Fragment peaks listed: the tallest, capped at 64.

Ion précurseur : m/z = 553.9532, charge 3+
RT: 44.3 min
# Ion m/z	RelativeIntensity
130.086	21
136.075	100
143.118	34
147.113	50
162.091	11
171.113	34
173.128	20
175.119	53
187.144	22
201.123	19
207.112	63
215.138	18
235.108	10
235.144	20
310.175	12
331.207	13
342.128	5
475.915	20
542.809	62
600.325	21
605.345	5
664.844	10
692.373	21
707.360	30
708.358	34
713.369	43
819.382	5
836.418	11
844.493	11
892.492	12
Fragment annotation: 130.086 y(1)-NH3, 136.075 Y immonium, 147.113 y(1), 207.112 a(2), 235.108 b(2), 310.175 y(2), 342.128 internal PEN(+0.98), 475.915 y(11)³⁺, 542.809 y(8)²⁺, 600.325 y(9)²⁺, 664.844 y(10)²⁺, 713.369 y(11)²⁺
ID: FSPEN(+0.98)TRKELFYK, firm, 99%
Mods: deamidation on N5
Calculated monoisotopic mass: 1658.8304 Da
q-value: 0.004
Neutral mass: 1658.838 Da

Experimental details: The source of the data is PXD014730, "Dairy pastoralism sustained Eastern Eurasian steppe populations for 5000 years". The sample was sourced from Homo sapiens. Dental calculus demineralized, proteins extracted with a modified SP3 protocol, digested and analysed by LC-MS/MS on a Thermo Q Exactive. Recorded for this sample: material: dental calculus; extract: demineralized, SP3 protein extraction. The peptides come from proteins digested with trypsin. Instrument | Q Exactive.